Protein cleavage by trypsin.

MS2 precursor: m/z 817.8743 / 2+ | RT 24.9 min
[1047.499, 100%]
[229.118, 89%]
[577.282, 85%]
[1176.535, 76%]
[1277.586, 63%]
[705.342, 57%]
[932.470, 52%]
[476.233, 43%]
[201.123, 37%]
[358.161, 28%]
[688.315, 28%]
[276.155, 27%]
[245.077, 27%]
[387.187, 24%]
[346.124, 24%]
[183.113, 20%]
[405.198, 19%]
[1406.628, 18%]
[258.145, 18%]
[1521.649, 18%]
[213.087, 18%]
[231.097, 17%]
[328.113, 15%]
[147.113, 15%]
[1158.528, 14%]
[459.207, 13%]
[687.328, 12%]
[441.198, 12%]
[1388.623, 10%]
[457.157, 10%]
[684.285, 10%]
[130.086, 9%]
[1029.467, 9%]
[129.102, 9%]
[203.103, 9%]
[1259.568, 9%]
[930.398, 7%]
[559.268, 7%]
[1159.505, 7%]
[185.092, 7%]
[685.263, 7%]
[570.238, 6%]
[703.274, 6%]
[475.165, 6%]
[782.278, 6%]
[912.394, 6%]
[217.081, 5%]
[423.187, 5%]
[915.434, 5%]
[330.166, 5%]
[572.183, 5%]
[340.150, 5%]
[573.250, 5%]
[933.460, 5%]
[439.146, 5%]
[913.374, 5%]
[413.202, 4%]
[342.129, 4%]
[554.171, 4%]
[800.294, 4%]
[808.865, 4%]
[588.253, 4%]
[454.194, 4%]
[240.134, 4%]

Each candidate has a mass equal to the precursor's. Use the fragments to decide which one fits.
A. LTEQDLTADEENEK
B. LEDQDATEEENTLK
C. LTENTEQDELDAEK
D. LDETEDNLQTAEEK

Candidate D. b and y ions matched: 3 for A, 4 for B, 5 for C and 19 for D.

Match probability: 99%
Marked peaks: 129.102 [y1-H2O], 130.086 [y1-NH3], 147.113 [y1], 201.123 [a2], 203.103 [ET-CO internal], 213.087 [ET-H2O internal], 217.081 [DE-CO internal], 229.118 [b2], 231.097 [ET internal], 245.077 [DE internal], 258.145 [y2-H2O], 276.155 [y2], 328.113 [DET-H2O internal], 330.166 [a3], 340.150 [b3-H2O], 346.124 [DET internal], 358.161 [b3], 387.187 [y3-H2O], 405.198 [y3], 441.198 [b4-H2O], 459.207 [b4], 475.165 [DETE internal], 476.233 [y4], 559.268 [y5-H2O], 570.238 [b5-H2O], 577.282 [y5], 588.253 [b5], 685.263 [b6-H2O], 687.328 [y6-H2O], 688.315 [y6-NH3], 703.274 [b6], 705.342 [y6], 800.294 [b7-NH3], 808.865 [parent-H2O^2], 912.394 [b8-H2O], 913.374 [b8-NH3], 915.434 [y8-NH3], 930.398 [b8], 932.470 [y8], 1047.499 [y9], 1158.528 [y10-H2O], 1159.505 [b10], 1176.535 [y10], 1259.568 [y11-H2O], 1277.586 [y11], 1388.623 [y12-H2O], 1406.628 [y12], 1521.649 [y13]